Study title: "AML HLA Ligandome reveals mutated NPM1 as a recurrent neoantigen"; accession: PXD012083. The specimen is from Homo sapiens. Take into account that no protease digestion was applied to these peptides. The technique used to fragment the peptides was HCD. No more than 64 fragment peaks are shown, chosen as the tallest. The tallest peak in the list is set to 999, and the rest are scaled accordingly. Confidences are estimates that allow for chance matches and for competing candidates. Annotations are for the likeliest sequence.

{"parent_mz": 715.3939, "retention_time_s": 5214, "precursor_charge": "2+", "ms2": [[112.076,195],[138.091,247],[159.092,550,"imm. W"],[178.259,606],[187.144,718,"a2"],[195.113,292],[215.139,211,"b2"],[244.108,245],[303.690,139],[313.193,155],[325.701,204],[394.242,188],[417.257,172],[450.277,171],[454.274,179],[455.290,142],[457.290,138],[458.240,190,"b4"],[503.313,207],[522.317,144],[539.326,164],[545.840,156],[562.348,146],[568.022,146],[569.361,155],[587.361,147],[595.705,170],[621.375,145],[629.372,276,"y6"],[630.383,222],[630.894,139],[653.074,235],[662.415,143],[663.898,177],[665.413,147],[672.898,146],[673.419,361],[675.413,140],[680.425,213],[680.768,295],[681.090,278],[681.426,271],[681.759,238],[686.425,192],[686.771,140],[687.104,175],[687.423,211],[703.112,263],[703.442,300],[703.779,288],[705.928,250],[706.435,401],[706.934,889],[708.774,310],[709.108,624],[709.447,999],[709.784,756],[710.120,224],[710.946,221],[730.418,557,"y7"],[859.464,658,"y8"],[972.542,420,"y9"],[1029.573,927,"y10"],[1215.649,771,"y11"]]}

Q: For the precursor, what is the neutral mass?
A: It is 1428.773 Da, since (m/z − 1.00728) × 2 gives that value.

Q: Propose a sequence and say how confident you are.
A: TIWGLETGQVLGR
Posterior probability: 0.99

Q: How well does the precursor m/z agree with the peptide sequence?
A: The computed m/z is 715.3935; the error is therefore +0.5 ppm.